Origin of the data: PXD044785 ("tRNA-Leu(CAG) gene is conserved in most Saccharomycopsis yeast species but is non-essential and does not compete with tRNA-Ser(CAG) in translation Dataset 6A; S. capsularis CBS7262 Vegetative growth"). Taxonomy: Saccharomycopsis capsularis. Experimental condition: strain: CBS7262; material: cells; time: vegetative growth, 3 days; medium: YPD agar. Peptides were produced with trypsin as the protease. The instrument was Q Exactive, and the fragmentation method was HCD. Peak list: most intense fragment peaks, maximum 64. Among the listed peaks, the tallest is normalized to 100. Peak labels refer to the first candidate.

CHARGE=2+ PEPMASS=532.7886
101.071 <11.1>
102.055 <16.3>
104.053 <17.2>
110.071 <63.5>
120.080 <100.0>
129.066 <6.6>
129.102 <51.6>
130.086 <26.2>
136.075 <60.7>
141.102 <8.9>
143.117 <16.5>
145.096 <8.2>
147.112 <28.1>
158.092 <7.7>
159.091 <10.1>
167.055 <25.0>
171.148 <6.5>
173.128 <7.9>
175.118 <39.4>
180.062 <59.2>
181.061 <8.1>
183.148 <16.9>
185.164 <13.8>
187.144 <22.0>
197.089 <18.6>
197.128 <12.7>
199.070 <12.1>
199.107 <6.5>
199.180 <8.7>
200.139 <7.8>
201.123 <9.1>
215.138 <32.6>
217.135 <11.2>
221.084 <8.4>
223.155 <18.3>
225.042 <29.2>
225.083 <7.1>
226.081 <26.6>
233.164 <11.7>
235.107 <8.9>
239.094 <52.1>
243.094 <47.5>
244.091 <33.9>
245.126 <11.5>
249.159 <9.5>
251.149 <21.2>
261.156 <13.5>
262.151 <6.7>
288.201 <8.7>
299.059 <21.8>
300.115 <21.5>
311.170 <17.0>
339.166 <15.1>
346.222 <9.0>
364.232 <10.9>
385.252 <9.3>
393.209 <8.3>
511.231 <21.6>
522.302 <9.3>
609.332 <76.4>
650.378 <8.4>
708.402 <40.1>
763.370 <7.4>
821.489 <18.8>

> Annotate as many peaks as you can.
175.118 y1 +R | 262.151 y2 +S | 522.302 y4 +FI | 609.332 y5 +S | 708.402 y6 +V | 821.489 y7 +L | 244.091 b2 +EN | 158.092 y1-NH3 | 245.126 y2-NH3 | 226.081 b2-H2O | 339.166 b3-H2O | 102.055 a1 | 120.080 Imm-F

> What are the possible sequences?
1) ENLVSFISR	0.99